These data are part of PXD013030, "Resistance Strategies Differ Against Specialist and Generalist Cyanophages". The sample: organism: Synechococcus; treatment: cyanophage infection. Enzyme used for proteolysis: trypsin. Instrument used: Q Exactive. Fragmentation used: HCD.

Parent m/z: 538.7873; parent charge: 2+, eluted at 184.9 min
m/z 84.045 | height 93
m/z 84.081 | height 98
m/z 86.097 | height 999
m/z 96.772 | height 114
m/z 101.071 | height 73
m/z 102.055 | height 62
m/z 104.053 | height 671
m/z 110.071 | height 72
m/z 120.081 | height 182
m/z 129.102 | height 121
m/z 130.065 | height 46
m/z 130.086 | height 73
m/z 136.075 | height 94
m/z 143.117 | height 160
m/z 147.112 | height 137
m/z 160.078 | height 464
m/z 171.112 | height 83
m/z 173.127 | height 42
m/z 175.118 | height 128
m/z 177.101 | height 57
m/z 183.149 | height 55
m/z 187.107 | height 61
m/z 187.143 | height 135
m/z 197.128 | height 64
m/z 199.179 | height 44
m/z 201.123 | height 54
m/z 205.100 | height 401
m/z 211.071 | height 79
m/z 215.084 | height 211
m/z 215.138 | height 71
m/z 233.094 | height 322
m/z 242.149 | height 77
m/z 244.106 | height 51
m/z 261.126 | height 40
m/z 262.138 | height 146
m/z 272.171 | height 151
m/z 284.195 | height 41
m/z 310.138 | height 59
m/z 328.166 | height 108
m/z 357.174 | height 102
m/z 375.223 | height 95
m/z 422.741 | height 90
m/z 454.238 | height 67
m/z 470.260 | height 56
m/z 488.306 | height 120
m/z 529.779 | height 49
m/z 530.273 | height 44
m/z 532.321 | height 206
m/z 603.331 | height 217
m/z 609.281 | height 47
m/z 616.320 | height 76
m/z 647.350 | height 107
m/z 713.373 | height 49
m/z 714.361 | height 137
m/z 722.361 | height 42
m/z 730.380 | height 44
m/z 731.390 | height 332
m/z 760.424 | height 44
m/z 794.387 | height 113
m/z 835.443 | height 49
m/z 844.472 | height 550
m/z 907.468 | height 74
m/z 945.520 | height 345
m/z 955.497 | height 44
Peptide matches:
- MTLQDLIDK (confidence 99%)
Modified residues: none
Chemical formula: C46H81N11O16S
Calculated mass: 1075.5583 Da
Share of listed intensity explained: 66%
Cleavages seen: 8 of 8
Neutral mass: 1075.560 Da
Order not shown by the fragments: none
Peaks accounted for:
m/z 84.045 | height 93 | label immonium Q-NH3
m/z 84.081 | height 98 | label immonium K-NH3
m/z 86.097 | height 999 | label immonium L/I
m/z 96.772 | height 114 | label ?
m/z 101.071 | height 73 | label immonium Q
m/z 102.055 | height 62 | label ?
m/z 104.053 | height 671 | label immonium M
m/z 110.071 | height 72 | label ?
m/z 120.081 | height 182 | label ?
m/z 129.102 | height 121 | label y1-H2O
m/z 130.065 | height 46 | label ?
m/z 130.086 | height 73 | label y1-NH3
m/z 136.075 | height 94 | label ?
m/z 143.117 | height 160 | label ?
m/z 147.112 | height 137 | label y1
m/z 160.078 | height 464 | label ?
m/z 171.112 | height 83 | label ?
m/z 173.127 | height 42 | label ?
m/z 175.118 | height 128 | label ?
m/z 177.101 | height 57 | label ?
m/z 183.149 | height 55 | label ?
m/z 187.107 | height 61 | label ?
m/z 187.143 | height 135 | label internal-TL-CO
m/z 197.128 | height 64 | label internal-TL-H2O
m/z 199.179 | height 44 | label ?
m/z 201.123 | height 54 | label ?
m/z 205.100 | height 401 | label a2
m/z 211.071 | height 79 | label ?
m/z 215.084 | height 211 | label b2-H2O
m/z 215.138 | height 71 | label internal-TL
m/z 233.094 | height 322 | label b2
m/z 242.149 | height 77 | label internal-LQ
m/z 244.106 | height 51 | label ?
m/z 261.126 | height 40 | label ?
m/z 262.138 | height 146 | label y2
m/z 272.171 | height 151 | label ?
m/z 284.195 | height 41 | label ?
m/z 310.138 | height 59 | label ?
m/z 328.166 | height 108 | label b3-H2O
m/z 357.174 | height 102 | label internal-LQD
m/z 375.223 | height 95 | label y3
m/z 422.741 | height 90 | label y7++
m/z 454.238 | height 67 | label ?
m/z 470.260 | height 56 | label internal-LQDL
m/z 488.306 | height 120 | label y4
m/z 529.779 | height 49 | label parent-H2O++
m/z 530.273 | height 44 | label parent-NH3++
m/z 532.321 | height 206 | label ?
m/z 603.331 | height 217 | label y5
m/z 609.281 | height 47 | label ?
m/z 616.320 | height 76 | label ?
m/z 647.350 | height 107 | label ?
m/z 713.373 | height 49 | label y6-H2O
m/z 714.361 | height 137 | label y6-NH3
m/z 722.361 | height 42 | label ?
m/z 730.380 | height 44 | label ?
m/z 731.390 | height 332 | label y6
m/z 760.424 | height 44 | label ?
m/z 794.387 | height 113 | label ?
m/z 835.443 | height 49 | label ?
m/z 844.472 | height 550 | label y7
m/z 907.468 | height 74 | label ?
m/z 945.520 | height 345 | label y8
m/z 955.497 | height 44 | label ?